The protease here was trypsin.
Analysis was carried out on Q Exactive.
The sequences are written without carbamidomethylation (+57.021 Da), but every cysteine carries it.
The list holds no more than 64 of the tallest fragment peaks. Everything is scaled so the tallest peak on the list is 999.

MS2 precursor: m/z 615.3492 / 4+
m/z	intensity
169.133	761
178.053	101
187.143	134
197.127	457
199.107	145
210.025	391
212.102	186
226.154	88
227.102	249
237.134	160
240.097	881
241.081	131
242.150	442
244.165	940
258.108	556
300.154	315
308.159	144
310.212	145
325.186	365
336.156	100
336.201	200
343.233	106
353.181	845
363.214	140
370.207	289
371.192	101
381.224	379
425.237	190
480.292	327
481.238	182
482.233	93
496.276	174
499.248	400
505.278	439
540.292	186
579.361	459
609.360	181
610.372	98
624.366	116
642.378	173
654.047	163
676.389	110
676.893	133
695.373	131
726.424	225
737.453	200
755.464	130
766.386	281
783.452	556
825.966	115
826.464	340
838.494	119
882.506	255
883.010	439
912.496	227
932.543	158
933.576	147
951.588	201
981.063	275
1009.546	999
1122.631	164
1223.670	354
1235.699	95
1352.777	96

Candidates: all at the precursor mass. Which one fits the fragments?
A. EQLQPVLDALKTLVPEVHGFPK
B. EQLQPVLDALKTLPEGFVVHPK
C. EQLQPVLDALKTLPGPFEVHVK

Option B.

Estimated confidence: firm
Ions assigned: internal PV-CO = 169.13 | internal PV = 197.13 | internal PE-CO = 199.11 | y2-H2O = 226.15 | internal PE = 227.10 | internal VH = 237.13 | b2-H2O = 240.10 | b2-NH3 = 241.08 | internal QL = 242.15 | y2 = 244.17 | b2 = 258.11 | internal LDA = 300.15 | internal PVL = 310.21 | internal QPV = 325.19 | internal VVH = 336.20 | internal LKT = 343.23 | b3-H2O = 353.18 | y3-H2O = 363.21 | internal QLQ = 370.21 | b3 = 371.19 | y3 = 381.22 | internal PVLD = 425.24 | y4 = 480.29 | b4-H2O = 481.24 | y9-H2O^2+ = 496.28 | b4 = 499.25 | y9^2+ = 505.28 | y5 = 579.36 | internal PVLDAL = 609.36 | y18^3+ = 654.05 | y12^2+ = 676.39 | y12^2+ isotope = 676.89 | b6 = 695.37 | y6 = 726.42 | y7 = 783.45 | y15^2+ = 825.97 | y16^2+ = 882.51 | y16^2+ isotope = 883.01 | y8 = 912.50 | y9 = 1009.55 | y10 = 1122.63 | y11 = 1223.67 | b11 = 1235.70